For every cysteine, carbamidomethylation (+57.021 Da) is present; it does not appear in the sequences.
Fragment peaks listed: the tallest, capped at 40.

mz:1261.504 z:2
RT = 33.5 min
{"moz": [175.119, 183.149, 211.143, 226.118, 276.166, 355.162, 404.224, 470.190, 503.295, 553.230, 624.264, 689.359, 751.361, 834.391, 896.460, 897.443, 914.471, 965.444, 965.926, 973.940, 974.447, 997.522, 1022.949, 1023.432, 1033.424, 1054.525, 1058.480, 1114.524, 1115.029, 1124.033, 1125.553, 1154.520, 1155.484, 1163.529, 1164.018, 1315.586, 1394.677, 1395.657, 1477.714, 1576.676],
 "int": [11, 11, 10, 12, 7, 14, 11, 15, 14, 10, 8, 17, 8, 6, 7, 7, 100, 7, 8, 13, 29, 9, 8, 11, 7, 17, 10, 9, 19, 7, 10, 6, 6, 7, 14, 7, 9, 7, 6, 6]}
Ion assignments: y1 +R at 175.12, y2 +T at 276.17, y3 +Q at 404.22, y4 +V at 503.30, y6 +GE at 689.36, y8 +PQ at 914.47, b2 +LP at 211.14, b7 at 751.36, y8-18 at 896.46, y8-17 at 897.44, y10-98 at 1054.53, y11-98 at 1125.55, b8-98 at 834.39, a2 at 183.15, internal PQ at 226.12, internal PQE at 355.16, internal PQED at 470.19
Best hit: LPAPQEDT[Phospho]AS[Phospho]EAGT[Phospho]PQGEVQTR
Match probability: 95%
Mods: phosphorylation on T8, phosphorylation on S10 and phosphorylation on T14
Molecular formula: C94H155N28O47P3
Monoisotopic mass: 2520.9812 Da
From protein: RNA-binding protein Raly (Raly, Q64012)

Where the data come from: Material from Mus musculus was analysed. The protease here was trypsin. Tandem mass spectra were obtained on Orbitrap Fusion Lumos by means of HCD fragmentation.